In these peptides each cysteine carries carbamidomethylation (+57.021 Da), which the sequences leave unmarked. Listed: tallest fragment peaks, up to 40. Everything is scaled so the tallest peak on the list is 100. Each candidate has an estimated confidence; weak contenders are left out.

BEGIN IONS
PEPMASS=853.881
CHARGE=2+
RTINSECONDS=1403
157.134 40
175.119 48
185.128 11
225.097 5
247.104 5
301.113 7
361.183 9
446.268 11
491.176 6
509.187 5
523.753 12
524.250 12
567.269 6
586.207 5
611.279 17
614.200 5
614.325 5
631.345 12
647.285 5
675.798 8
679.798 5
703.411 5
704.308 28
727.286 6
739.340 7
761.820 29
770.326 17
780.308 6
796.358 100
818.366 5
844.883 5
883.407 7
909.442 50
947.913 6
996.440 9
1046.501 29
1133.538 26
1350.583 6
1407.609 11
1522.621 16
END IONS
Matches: {"AIDGGCSHLGQSYADR": "99%"}
Modifications: only the fixed ones; Formula: C69H107N23O26S; Matched intensity: 81%; Source protein: Collagen type III alpha 1 chain (COL3A1, A0A8C0MYN9); Species: Canis lupus
What each peak is: a2 = 157.134, y1 = 175.119, b2 = 185.128, int. SH = 225.097, y3 = 361.183, y9++ = 523.753, y4 = 524.250, y10++ = 567.269, y5 = 611.279, y11++ = 647.285, y12++ = 675.798, y13++ = 704.308, y6 = 739.340, y14++ = 761.820, b8-H2O = 780.308, y7 = 796.358, y15++ = 818.366, prec-H2O++ = 844.883, y8 = 909.442, y9 = 1046.501, y10 = 1133.538, y12 = 1350.583, y13 = 1407.609, y14 = 1522.621

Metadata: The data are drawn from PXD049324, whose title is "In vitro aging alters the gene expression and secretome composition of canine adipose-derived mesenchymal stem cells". The sample material stems from Canis lupus familiaris. Sample details: strain: adipose-derived mesenchymal stem cells; material: secretome (conditioned culture medium); health: healthy donor; medium: serum-free DMEM low glucose, 48 h; extract: TCA/deoxycholate protein precipitation, trypsin digest. The protease here was trypsin. Instrument: Q Exactive Plus.